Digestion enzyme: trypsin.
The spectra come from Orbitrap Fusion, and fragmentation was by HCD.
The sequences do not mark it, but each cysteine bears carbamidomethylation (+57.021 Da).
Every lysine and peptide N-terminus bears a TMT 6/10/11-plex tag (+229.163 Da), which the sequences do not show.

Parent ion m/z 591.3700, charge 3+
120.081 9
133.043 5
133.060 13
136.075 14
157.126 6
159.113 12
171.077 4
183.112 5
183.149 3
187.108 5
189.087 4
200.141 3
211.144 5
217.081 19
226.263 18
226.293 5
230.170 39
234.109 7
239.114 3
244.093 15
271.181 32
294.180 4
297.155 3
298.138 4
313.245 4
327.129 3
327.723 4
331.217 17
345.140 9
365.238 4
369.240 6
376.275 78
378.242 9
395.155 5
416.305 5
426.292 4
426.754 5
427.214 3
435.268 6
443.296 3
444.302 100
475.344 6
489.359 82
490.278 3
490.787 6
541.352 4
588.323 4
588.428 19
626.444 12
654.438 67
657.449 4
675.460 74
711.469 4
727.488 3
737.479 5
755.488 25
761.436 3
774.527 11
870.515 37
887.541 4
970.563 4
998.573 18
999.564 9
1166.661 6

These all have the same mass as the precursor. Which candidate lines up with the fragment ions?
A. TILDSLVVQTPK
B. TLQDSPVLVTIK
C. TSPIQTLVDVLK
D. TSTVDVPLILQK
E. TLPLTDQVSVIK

Answer: E
Matches among the b and y ions: 3 for A, 4 for B, 5 for C, 2 for D and 12 for E.

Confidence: 99%
What each peak is:
mz,ion
376.275,y1+
489.359,y2+
588.428,y3+
675.460,y4+
774.527,y5+
331.217,b1+
444.302,b2+
541.352,b3+
654.438,b4+
755.488,b5+
870.515,b6+
998.573,b7+
657.449,y4-H2O+
426.292,b2-H2O+
737.479,b5-H2O+
1166.661,b9-H2O+
416.305,a2+
626.444,a4+
727.488,a5+
159.113,internal VS-CO
183.149,internal LP-CO
187.108,internal VS
189.087,internal TD-CO
211.144,internal LP
217.081,internal TD
244.093,internal DQ
327.129,internal TDQ-H2O
345.140,internal TDQ
230.170,intact tag